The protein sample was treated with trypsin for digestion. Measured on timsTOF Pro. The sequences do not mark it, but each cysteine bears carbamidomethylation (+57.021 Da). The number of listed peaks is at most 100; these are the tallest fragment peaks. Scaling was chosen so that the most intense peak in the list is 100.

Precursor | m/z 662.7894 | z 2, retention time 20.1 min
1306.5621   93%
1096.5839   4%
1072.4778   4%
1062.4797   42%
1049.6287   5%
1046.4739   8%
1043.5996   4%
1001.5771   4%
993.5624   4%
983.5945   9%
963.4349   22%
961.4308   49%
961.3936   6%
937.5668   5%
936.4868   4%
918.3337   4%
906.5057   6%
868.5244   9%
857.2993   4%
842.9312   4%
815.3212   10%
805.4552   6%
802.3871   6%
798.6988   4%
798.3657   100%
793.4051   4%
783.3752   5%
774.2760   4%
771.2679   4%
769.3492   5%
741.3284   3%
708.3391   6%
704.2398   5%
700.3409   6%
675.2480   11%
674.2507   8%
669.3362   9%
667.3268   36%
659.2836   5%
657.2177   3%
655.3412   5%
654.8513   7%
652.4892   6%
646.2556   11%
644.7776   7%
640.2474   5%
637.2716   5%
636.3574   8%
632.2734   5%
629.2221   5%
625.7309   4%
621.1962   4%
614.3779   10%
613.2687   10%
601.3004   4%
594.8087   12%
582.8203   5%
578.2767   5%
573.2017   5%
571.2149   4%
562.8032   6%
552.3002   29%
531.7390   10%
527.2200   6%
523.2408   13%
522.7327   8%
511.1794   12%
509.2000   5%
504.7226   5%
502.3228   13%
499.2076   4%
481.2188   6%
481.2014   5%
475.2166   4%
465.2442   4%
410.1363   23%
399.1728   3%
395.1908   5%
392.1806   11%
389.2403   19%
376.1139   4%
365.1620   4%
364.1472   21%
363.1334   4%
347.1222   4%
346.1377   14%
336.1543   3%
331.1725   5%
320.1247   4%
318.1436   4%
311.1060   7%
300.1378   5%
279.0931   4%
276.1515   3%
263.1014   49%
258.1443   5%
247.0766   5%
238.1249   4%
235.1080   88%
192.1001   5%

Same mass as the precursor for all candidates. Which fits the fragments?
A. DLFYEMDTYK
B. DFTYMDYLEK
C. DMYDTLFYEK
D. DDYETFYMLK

B, which is DFTYMDYLEK.

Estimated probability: 99%
What each peak is: 798.3657 (y6) | 235.1080 (a2) | 263.1014 (b2) | 961.4308 (y7) | 1062.4797 (y8) | 667.3268 (y5) | 552.3002 (y4) | 410.1363 (int YMD) | 364.1472 (b3) | 389.2403 (y3) | 346.1377 (b3-H2O) | 511.1794 (int TYMD) | 392.1806 (int DYL) | 531.7390 (y8^2+) | 522.7327 (y8-H2O^2+) | 527.2200 (b4) | 481.2188 (y7^2+) | 509.2000 (b4-H2O) | 640.2474 (b5-H2O) | 573.2017 (int YMDY) | 258.1443 (y2-H2O) | 918.3337 (b7-H2O) | 276.1515 (y2) | 336.1543 (a3)